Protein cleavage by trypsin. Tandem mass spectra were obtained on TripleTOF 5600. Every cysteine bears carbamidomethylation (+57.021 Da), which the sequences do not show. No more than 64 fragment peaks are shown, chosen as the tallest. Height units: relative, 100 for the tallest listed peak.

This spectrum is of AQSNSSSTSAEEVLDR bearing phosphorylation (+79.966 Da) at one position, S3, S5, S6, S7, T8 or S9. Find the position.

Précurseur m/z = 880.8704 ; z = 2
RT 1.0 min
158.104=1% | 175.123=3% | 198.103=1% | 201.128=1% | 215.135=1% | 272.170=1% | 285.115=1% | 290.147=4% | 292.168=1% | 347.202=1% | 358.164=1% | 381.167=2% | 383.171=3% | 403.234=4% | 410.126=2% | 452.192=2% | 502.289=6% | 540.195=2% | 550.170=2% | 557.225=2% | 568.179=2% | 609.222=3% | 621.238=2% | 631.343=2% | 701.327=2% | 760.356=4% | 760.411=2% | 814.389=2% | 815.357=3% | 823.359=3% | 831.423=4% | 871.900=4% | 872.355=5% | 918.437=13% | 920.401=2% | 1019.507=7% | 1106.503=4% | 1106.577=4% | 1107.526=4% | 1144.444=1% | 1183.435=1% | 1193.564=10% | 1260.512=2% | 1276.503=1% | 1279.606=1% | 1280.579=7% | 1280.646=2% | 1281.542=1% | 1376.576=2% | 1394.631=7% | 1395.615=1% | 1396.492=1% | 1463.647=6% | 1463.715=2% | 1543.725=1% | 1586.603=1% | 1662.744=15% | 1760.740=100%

S3 fits y12 at 1280.579 and y13 at 1394.631; the alternative, S5, fails to. On the basis of y11 at 1193.564, y12 at 1280.579 and y13 at 1394.631, the site that fits is S3, not S6. Supporting ion data: y11 at 1193.564, y12 at 1280.579 and y13 at 1394.631. Fit: S3, not S7. Site: S3. Peptide: AQS(ph)NSSSTSAEEVLDR.

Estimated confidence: confident
Annotation:
290.147	y2
358.164	internal EEV
383.171	b4-H3PO4
403.234	y3
502.289	y4
550.170	b5-H2O
557.225	b6-H3PO4
568.179	b5
631.343	y5
814.389	y7-NH3
831.423	y7
872.355	parent-NH3^2+
918.437	y8
1019.507	y9
1193.564	y11
1260.512	b13-H3PO4
1280.579	y12
1394.631	y13
1463.647	y14-H3PO4
1586.603	b15
1760.740	parent